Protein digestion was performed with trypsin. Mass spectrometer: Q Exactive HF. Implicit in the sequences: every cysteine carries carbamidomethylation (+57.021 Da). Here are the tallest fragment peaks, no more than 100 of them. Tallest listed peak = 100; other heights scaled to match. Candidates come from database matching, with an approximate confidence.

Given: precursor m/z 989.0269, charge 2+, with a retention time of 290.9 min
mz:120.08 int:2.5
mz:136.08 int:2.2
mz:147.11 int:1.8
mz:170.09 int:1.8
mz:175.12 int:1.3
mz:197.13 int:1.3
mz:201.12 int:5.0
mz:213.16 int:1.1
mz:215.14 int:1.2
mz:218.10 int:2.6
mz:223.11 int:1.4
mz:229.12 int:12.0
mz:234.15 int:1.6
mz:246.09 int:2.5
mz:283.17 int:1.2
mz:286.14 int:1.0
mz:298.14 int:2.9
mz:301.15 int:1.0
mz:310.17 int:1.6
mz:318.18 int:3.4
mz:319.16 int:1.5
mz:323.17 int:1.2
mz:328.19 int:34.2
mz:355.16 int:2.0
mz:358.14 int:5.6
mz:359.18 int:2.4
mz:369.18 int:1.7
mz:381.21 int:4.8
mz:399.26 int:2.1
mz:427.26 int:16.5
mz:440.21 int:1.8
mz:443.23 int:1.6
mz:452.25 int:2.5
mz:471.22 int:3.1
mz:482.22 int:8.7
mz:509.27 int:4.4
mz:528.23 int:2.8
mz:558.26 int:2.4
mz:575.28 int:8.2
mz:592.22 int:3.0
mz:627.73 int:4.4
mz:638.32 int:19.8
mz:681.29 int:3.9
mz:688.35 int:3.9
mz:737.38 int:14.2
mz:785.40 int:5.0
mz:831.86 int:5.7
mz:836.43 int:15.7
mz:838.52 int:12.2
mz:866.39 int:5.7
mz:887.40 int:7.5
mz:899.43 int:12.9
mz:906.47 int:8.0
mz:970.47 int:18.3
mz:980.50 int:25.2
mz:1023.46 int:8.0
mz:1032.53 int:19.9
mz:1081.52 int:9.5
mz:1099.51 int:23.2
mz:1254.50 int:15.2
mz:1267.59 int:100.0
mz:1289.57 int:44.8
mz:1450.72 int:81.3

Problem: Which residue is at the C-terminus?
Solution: Lysine (K)

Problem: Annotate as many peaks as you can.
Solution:
* 147.11 = y1 +K
* 234.15 = y2 +S
* 381.21 = y3 +F
* 452.25 = y4 +A
* 509.27 = y5 +G
* 638.32 = y6 +E
* 899.43 = y9 +GGF
* 970.47 = y10 +A
* 1099.51 = y11 +E
* 1267.59 = y13 +PA
* 286.14 = b3 +DVA
* 980.50 = precursor-NH3++
* 298.14 = PAE internal
* 369.18 = PAEA internal
* 120.08 = imm. F

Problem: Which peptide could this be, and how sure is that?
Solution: DVALLVVPAEAGGFEGAFSK, 0.99

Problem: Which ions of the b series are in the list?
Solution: b3.

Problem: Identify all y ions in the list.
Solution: y1, y2, y3, y4, y5, y6, y9, y10, y11 and y13.

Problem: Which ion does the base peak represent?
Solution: The ion y13 gives the peak at m/z 1267.59; it corresponds to the last 13 residues (PAEAGGFEGAFSK), charge 1+.